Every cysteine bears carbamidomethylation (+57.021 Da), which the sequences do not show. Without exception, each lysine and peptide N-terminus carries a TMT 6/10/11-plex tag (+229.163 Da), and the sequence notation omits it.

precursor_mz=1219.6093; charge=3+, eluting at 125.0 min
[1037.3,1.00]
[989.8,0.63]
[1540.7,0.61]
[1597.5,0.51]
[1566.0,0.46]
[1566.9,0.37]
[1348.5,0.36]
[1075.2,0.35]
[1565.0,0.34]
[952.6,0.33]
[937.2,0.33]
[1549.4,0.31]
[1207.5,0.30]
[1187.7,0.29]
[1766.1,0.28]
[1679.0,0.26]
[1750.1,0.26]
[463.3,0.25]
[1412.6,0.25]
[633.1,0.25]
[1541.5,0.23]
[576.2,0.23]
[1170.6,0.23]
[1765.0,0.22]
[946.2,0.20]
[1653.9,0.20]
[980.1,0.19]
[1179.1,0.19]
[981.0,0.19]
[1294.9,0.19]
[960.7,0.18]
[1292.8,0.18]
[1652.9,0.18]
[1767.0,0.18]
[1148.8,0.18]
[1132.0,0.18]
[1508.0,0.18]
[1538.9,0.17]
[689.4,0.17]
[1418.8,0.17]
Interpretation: SESCDCLQGFQLTHSLGGGTGSGMGTLLISK [good]
Formula: C148[13C]8H256N40[15N]2O52S3; Theoretical neutral mass: 3655.8050 Da; Share of listed intensity explained: 27%; Bond coverage: 9 of 30; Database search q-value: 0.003; Order taken from the database: S1-H14, S15-L16, G18-T20, G21-S22, G23-M24, G25-L27, S30-K31
Annotation: 463.3 -> y2; 576.2 -> y3; 689.4 -> y4; 960.7 -> y7; 1075.2 -> b17++; 1148.8 -> y9; 1292.8 -> y11; 1508.0 -> y14; 1565.0 -> y15; 1597.5 -> b29++ or y29-H2O++; 1765.0 -> y17; 1766.1 -> y17 13C

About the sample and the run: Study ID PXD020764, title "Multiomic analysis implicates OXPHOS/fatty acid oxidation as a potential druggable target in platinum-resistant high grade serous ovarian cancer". The analysed material came from Homo sapiens. Sample details: material: cells; health: high grade serous ovarian cancer; extract: acetyl-lysine peptide enrichment (acetylome); multiplexed conditions: cell line pairs (platinum-sensitive and resistant), carboplatin 8 h, 24 h or vehicle, plus bridge channel. Digestion protease: trypsin. Spectra from Orbitrap Fusion, fragmentation method CID. Fragments were measured at unit resolution, so match them within 0.5 m/z.